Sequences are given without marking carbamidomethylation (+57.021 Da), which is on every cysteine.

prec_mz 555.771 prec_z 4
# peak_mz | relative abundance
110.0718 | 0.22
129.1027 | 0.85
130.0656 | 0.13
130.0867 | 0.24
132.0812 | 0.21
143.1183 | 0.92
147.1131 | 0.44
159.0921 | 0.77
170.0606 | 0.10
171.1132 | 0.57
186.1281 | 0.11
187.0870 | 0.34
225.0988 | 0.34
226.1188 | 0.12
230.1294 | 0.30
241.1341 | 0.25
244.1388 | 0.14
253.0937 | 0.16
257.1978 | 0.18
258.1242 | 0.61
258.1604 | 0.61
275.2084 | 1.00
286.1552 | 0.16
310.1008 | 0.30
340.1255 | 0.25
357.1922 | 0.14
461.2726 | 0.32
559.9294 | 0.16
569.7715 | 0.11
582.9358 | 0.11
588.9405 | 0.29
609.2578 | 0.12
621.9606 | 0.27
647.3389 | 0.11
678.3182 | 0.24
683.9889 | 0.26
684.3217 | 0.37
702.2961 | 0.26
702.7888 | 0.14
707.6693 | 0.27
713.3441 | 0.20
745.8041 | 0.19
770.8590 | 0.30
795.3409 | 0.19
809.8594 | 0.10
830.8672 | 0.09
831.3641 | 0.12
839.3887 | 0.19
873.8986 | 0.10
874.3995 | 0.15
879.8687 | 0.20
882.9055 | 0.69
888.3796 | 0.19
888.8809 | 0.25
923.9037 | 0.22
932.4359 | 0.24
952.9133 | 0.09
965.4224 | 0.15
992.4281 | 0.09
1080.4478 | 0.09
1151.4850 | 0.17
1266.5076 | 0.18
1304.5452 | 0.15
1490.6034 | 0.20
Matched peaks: 569.7715 -> y10^2, 713.3441 -> y13^2 +STV, 770.8590 -> y14^2 +D, 839.3887 -> y15^2 +H, 559.9294 -> y15^3, 882.9055 -> y16^2 +S, 588.9405 -> y16^3, 932.4359 -> y17^2 +V, 621.9606 -> y17^3, 683.9889 -> y18^3 +W, 707.6693 -> y19^3 +A, 171.1132 -> b2 +VA, 357.1922 -> b3 +W, 830.8672 -> y15-NH3^2, 873.8986 -> y16-H2O^2, 874.3995 -> y16-NH3^2, 143.1183 -> a2, 340.1255 -> internal SHD, 110.0718 -> imm(H), 159.0921 -> imm(W), 684.3217 -> y18^3 isotope, 831.3641 -> y15-NH3^2 isotope
Peptide candidates:
#1 VAWVSHDSTVCLADADKKM(+15.99)A (probable)
Mods: oxidation on M19
Explained intensity: 39%
Cleavages seen: 8 of 19
Order not shown by the fragments: S8-V10, C11-A20

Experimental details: The sample analysed here came from Homo sapiens. MS2 fragmentation method: HCD.